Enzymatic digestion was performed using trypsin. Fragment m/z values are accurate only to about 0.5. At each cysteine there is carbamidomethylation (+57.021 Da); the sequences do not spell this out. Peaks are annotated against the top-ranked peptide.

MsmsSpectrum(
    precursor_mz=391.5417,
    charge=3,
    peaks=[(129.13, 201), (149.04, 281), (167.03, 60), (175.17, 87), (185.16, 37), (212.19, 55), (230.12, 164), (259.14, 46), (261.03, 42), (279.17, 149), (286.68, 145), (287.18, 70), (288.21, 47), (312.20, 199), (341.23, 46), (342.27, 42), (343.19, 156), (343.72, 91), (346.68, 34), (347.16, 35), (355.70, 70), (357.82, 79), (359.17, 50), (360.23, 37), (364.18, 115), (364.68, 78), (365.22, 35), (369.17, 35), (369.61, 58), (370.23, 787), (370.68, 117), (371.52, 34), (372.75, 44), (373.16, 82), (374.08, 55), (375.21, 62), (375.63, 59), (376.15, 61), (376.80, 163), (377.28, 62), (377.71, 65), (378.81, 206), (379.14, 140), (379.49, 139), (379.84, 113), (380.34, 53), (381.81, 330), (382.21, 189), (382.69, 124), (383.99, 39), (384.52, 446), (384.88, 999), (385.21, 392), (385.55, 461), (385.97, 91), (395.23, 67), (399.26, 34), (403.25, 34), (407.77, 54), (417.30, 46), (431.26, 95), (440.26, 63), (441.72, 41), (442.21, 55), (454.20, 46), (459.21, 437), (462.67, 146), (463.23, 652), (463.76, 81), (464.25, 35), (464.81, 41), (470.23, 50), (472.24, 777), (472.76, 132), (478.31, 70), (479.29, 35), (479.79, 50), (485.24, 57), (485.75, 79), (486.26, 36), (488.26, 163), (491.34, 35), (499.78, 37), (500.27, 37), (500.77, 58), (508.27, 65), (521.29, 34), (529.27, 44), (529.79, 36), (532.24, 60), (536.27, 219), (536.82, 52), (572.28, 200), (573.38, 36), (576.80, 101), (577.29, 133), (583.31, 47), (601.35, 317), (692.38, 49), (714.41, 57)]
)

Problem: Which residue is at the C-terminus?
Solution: R = arginine.

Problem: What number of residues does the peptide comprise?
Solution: Residue count: 9.

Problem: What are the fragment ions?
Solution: {"y1 +R": 175.17, "y2 +H": 312.20, "y3 +M(ox)": 459.21, "y4 +L": 572.28, "y4^2": 286.68, "y5^2 +I": 343.19, "y7^2 +EE": 472.24, "y8^2 +K": 536.27, "b2 +TK": 230.12, "b3 +E": 359.17, "b4 +E": 488.26, "b5 +I": 601.35, "b6 +L": 714.41, "b7^2 +M(ox)": 431.26, "b2-H2O": 212.19, "b3-H2O": 341.23, "precursor-H2O^3": 385.55, "y4+i": 573.38}

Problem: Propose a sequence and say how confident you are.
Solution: TKEEILM(ox)HR
ID confidence: firm
Other possibilities: -

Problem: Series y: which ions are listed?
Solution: y1, y2, y3, y4, y5, y7 and y8.

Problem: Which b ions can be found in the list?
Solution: b2, b3, b4, b5, b6 and b7.